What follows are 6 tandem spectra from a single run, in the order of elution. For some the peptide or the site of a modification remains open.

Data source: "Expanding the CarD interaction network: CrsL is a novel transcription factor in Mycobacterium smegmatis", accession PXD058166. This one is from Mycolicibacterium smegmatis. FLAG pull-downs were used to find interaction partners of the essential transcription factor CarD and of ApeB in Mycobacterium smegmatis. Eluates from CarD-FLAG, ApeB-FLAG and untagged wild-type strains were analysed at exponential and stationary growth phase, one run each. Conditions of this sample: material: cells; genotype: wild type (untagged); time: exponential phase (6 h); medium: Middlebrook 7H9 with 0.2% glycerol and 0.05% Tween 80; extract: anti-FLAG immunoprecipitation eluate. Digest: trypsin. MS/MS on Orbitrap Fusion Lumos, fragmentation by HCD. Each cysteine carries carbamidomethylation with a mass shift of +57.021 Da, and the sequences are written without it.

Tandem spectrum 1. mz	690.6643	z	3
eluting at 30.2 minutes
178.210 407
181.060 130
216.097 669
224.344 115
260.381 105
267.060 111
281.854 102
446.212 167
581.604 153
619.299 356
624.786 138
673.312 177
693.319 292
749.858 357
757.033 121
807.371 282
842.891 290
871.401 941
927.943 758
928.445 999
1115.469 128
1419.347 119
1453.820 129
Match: SQLGADIHEIDNAASRCGR (fairly confident)
Monoisotopic mass: 2068.9708 Da
Annotation:
  216.10 b2+
  446.21 y8++
  624.79 y11++
  693.32 y12++
  749.86 y13++
  807.37 y14++
  842.89 y15++
  871.40 y16++
  927.94 y17++
  928.45 y17++ 13C

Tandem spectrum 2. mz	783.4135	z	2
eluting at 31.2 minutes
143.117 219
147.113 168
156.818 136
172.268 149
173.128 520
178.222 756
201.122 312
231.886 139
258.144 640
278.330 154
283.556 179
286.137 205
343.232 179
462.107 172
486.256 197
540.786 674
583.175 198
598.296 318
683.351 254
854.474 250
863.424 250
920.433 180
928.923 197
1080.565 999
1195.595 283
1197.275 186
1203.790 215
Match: SLGIDPETGHEIVAK (fairly confident)
Monoisotopic mass: 1564.8097 Da
Annotation:
  147.11 y1+
  173.13 a2+
  201.12 b2+
  258.14 b3+
  286.14 internal GID
  486.26 b5+
  540.79 y10++
  598.30 y11++
  683.35 y13++
  854.47 y8+
  1080.57 y10+
  1195.60 y11+

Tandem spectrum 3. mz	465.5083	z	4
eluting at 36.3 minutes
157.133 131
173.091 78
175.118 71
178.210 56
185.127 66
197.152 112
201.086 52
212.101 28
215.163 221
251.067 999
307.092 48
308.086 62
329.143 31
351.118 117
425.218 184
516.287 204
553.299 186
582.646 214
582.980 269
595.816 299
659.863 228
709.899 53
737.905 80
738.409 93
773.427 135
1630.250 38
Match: LAEAGVKLIDNAAFRDR (confident)
Monoisotopic mass: 1858.0061 Da
Annotation:
  157.13 a2+
  175.12 y1+
  185.13 b2+
  329.14 internal AEAG
  425.22 y7++
  582.65 y16+++
  582.98 y16+++ 13C
  595.82 y10++
  659.86 y11++
  737.91 y13++
  738.41 y13++ 13C
  773.43 y14++

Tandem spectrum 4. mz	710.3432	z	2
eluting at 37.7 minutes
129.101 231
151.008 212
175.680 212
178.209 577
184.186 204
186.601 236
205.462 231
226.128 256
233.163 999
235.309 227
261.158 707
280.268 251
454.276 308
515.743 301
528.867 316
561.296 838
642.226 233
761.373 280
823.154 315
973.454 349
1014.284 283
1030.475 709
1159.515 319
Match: IFEGPDAEGLTDR (fairly confident)
Monoisotopic mass: 1418.6678 Da
Annotation:
  233.16 a2+
  261.16 b2+
  515.74 y10++
  561.30 y5+
  761.37 y7+
  973.45 y9+
  1030.48 y10+
  1159.52 y11+

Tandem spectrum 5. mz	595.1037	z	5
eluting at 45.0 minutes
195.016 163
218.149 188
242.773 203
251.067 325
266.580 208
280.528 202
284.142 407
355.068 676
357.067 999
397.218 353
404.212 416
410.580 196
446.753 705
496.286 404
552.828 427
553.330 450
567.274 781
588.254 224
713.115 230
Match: DIASRLHVVLPGSPNRGMFGGDGAYGEAK (fairly confident)
Monoisotopic mass: 2970.4770 Da
Annotation:
  218.15 y2+
  284.14 y5++
  397.22 b7++
  404.21 y4+
  446.75 b8++
  496.29 b9++
  552.83 b10++
  553.33 b10++ 13C
  567.27 y5+

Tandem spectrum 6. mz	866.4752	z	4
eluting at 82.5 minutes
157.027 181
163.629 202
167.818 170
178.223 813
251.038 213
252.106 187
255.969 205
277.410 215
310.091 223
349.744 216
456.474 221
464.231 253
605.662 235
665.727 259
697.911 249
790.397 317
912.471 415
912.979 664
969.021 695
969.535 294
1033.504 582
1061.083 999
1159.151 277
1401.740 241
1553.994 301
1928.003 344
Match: ISIEVADRGVAAAREVADLIAPVLGWSQTDIAR (tentative)
Annotation:
  790.40 y7+
  912.47 b18++
  912.98 b18++ 13C
  969.02 b19++
  1033.50 y9+
  1061.08 b21++
  1159.15 b23++